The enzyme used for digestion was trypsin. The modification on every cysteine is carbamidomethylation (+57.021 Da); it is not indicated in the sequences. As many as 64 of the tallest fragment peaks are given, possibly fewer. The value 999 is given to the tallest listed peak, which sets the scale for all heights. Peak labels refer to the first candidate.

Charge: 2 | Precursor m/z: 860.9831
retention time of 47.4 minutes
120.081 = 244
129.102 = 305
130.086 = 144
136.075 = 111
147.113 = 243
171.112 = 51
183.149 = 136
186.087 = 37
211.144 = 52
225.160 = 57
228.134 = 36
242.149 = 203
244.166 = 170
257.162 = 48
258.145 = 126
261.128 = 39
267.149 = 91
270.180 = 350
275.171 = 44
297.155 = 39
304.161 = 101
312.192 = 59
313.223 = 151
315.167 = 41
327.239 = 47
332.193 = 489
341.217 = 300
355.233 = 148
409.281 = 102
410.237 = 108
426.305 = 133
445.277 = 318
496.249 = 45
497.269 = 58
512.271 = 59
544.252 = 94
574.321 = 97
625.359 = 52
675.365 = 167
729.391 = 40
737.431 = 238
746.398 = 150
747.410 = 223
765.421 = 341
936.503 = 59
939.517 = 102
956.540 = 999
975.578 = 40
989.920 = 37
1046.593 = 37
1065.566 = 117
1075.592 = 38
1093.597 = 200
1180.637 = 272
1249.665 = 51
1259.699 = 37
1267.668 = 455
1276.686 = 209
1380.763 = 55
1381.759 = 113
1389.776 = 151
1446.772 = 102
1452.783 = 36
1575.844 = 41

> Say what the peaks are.
147.113 [y1 +K] | 275.171 [y2 +Q] | 332.193 [y3 +G] | 445.277 [y4 +I] | 574.321 [y5 +E] | 675.365 [y6 +T] | 746.398 [y7 +A] | 956.540 [y9 +PL] | 1093.597 [y10 +H] | 1180.637 [y11 +S] | 1267.668 [y12 +S] | 1380.763 [y13 +L] | 270.180 [b3 +VGL] | 341.217 [b4 +A] | 765.421 [b8] | 1046.593 [b11 +PLA] | 1276.686 [b13 +TE] | 1389.776 [b14 +I] | 1446.772 [b15 +G] | 130.086 [y1-NH3] | 257.162 [y2-H2O] | 258.145 [y2-NH3] | 315.167 [y3-NH3] | 939.517 [y9-NH3] | 1075.592 [y10-H2O] | 1249.665 [y12-H2O] | 747.410 [b8-H2O] | 129.102 [a2] | 313.223 [a4] | 737.431 [a8] | 171.112 [internal GL] | 183.149 [internal PL-CO] | 186.087 [internal GQ] | 211.144 [internal PL] | 242.149 [internal GLA] | 355.233 [internal GLAL] | 512.271 [internal PLATE] | 625.359 [internal PLATEI]

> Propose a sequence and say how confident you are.
VGLALSSHPLATEIGQK (almost certain)

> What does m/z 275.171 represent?
The identity of the m/z 275.171 peak is y2: the last 2 residues (QK), charge 1+.

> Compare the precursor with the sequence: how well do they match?
Calculated m/z: 860.9832; error: -0.2 ppm.